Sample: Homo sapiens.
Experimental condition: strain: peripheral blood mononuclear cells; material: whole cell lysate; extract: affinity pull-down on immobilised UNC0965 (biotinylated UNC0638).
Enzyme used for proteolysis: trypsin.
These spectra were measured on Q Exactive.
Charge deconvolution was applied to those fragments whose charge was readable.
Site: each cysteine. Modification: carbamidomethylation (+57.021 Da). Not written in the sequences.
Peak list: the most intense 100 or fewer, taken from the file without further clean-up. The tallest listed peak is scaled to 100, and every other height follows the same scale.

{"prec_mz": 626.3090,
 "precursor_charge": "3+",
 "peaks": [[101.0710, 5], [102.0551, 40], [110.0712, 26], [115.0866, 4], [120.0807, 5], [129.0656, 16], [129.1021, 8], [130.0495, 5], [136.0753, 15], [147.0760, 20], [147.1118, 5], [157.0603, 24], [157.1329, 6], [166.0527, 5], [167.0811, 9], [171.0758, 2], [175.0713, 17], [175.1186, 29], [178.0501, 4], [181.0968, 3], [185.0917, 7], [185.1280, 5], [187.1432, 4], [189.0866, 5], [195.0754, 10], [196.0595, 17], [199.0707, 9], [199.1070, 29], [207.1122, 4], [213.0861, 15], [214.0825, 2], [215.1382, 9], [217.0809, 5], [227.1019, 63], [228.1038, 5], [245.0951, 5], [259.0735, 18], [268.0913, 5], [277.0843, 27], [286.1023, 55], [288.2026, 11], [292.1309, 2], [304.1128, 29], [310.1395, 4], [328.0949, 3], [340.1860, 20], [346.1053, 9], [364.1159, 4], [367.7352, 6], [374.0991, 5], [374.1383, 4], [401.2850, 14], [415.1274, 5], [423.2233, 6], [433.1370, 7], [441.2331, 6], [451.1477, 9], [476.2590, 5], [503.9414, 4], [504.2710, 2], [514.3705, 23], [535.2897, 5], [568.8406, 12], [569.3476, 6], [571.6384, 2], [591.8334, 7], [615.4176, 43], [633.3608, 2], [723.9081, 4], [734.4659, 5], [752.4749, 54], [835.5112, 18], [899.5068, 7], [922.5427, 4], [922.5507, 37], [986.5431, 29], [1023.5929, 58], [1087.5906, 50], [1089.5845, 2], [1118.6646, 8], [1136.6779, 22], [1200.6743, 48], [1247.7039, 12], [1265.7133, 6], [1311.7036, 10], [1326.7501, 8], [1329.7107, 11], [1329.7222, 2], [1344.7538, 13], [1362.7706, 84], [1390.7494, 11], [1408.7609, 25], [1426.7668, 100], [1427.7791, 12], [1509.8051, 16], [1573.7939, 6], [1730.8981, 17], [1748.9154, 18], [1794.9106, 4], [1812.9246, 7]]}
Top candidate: SSEM(+15.99)PELTSM(+15.99)HTLLLR
Confidence: 99%
Elemental formula: C78H133N21O28S2
Theoretical neutral mass: 1875.9070 Da
Precursor error: -1.0 ppm
Share of listed intensity explained: 76%
Bonds covered: 14 of 15
Protein: Myeloperoxidase (MPO, P05164)
Protein's organism: Homo sapiens
Precursor neutral mass: 1875.905 Da
Residues whose order the peaks leave open: none
Peak identities: imm E 102.0551; imm H 110.0712; a2 147.0760; b2-H2O 157.0603; int(TS-H2O) 171.0758; b2 175.0713; y1 175.1186; int(LT-CO) 187.1432; int(TS) 189.0866; int(SE-H2O) 199.0707; int(PE-CO) 199.1070; int(LT) 215.1382; int(SE) 217.0809; int(PE) 227.1019; int(PE) M+1 228.1038; int(M(+15.99)P) 245.0951; int(EM(+15.99)-H2O) 259.0735; int(EM(+15.99)) 277.0843; b3-H2O 286.1023; y2 288.2026; b3 304.1128; int(PEL) 340.1860; int(SEM(+15.99)-H2O) 346.1053; int(SEM(+15.99)) 364.1159; y6-H2O^2 367.7352; int(EM(+15.99)P) 374.1383; y3 401.2850; b4-H2O 433.1370; int(PELT) 441.2331; b4 451.1477; y4 514.3705; y9-H2O^2 535.2897; y10-H2O^2 591.8334; y5 615.4176; y6-H2O 734.4659; y6 752.4749; y7-CH4SO 835.5112; y7 899.5068; y8-CH4SO 922.5427; y8 986.5431; y9-CH4SO 1023.5929; y9 1087.5906; y10-CH4SO 1136.6779; y10 1200.6743; y11-CH4SO 1265.7133; y11-H2O 1311.7036; y11 1329.7222; y12-CH4SO 1362.7706; y12-H2O 1408.7609; y12 1426.7668; y12 M+1 1427.7791; y13-CH4SO 1509.8051; y13 1573.7939